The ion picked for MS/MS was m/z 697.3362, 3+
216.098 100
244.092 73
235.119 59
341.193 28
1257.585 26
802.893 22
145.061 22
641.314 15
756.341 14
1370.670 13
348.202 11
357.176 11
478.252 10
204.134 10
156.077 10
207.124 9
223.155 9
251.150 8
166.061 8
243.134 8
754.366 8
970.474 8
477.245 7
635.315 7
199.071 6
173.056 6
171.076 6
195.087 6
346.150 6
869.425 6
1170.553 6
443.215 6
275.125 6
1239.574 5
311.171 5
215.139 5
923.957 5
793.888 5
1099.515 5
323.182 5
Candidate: [Carbamidomethyl]-DALEPHISAETLDYHHGK
Posterior probability: 90%
Modified residues: carbamidomethylation on the N-terminus; Theoretical neutral mass: 2088.9865 Da; Precursor mass error: +0.1 ppm; Share of listed intensity explained: 92%; Cleavages seen: 16 of 17; Organism: Aliivibrio salmonicida; Neutral mass: 2088.987 Da; Stretches of unproven order: G17-K18
Fragment annotation:
* 204.134 = y2 +GK
* 341.193 = y3 +H
* 478.252 = y4 +H
* 641.314 = y5 +Y
* 756.341 = y6 +D
* 869.425 = y7 +L
* 970.474 = y8 +T
* 1099.515 = y9 +E
* 1170.553 = y10 +A
* 1257.585 = y11 +S
* 1370.670 = y12 +I
* 754.366 = y13^2 +H
* 802.893 = y14^2 +P
* 923.957 = y16^2 +LE
* 173.056 = b1 +[Carbamidomethyl]-D
* 244.092 = b2 +A
* 357.176 = b3 +L
* 323.182 = y3-H2O
* 1239.574 = y11-H2O
* 793.888 = y14-H2O^2
* 145.061 = a1
* 216.098 = a2
* 195.087 = int HG
* 207.124 = int PH-CO
* 215.139 = int TL
* 223.155 = int HI-CO
* 235.119 = int PH
* 243.134 = int LE
* 251.150 = int HI
* 275.125 = int HH
* 348.202 = int PHI
* 477.245 = int LEPH
* 635.315 = int PHISAE

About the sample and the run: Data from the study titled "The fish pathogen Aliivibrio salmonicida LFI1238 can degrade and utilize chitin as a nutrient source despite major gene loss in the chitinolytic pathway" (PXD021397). The specimen is from Aliivibrio salmonicida LFI1238. Experimental condition: strain: LFI1238; medium: minimal medium with 1% beta-chitin as sole carbon source; time: mid-exponential phase. Enzyme used for proteolysis: trypsin. Spectra were recorded on Q Exactive using HCD fragmentation.